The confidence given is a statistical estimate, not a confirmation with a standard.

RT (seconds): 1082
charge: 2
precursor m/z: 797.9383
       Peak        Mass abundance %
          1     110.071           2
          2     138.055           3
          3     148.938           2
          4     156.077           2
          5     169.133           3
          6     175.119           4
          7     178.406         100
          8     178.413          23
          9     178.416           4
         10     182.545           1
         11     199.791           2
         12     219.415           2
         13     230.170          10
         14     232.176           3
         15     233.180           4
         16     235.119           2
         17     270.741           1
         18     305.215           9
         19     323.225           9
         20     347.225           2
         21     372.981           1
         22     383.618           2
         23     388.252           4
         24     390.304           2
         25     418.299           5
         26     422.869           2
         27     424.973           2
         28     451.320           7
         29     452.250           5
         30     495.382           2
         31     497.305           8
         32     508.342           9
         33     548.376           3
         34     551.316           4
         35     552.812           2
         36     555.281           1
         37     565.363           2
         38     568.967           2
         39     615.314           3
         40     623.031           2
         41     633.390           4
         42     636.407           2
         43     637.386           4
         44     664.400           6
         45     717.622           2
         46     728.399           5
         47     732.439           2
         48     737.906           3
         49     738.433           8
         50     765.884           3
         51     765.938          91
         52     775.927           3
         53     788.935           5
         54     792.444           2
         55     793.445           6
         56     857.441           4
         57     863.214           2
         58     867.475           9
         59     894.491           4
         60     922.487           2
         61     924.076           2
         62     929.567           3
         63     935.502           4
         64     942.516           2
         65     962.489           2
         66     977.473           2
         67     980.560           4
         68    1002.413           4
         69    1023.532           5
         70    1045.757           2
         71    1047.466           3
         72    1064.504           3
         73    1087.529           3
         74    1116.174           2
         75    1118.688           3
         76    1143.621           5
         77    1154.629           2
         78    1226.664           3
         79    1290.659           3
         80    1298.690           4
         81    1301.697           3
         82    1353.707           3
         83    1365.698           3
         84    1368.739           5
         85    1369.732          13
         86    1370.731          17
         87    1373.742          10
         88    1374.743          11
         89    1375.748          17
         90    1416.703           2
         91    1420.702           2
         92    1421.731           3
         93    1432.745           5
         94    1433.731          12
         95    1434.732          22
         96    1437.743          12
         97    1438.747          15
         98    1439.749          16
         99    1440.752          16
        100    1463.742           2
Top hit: (+304.21)-M(+15.99)YIETEGK(+304.21) 0.90
PTMs: a TMTpro tag on the N-terminus, oxidation on M1 and a TMTpro tag on K8 | Chemical formula: C58[13C]14H117N11[15N]4O22S | Theoretical neutral mass: 1593.8569 Da | Mass error: +3.2 ppm | Matched intensity: 29% | Backbone bonds with an ion: 7 of 7 | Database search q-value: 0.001 | Protein match: Heat shock protein 105 kDa (HSPH1, Q92598) | Protein's organism: Homo sapiens | Precursor neutral mass: 1593.862 Da | Peptide ends: one end was not made by the enzyme | Stretches of unproven order: none
Peak identities:
* 451.32 = y1
* 508.34 = y2
* 637.39 = y3
* 738.43 = y4
* 867.48 = y5
* 980.56 = y6
* 1143.62 = y7
* 452.25 = b1
* 615.31 = b2
* 728.40 = b3
* 857.44 = b4
* 1087.53 = b6
* 551.32 = b2-CH4SO
* 664.40 = b3-CH4SO
* 793.45 = b4-CH4SO
* 894.49 = b5-CH4SO
* 1023.53 = b6-CH4SO
* 765.94 = p-CH4SO²⁺
* 788.94 = p-H2O²⁺
* 305.22 = cleaved tag

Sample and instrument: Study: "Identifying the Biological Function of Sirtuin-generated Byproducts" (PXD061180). Taxonomy: Homo sapiens. Conditions of this sample: strain: HCT116; material: cell lysate; extract: soluble fraction after 48-58 °C heat gradient; multiplexed treatments: water control, O-acetyl-ADP-ribose, ADP-ribose, nicotinamide, NAD, AMP (1 mM each). Proteins were proteolysed with trypsin. Spectra from Orbitrap Fusion Lumos, fragmentation method HCD.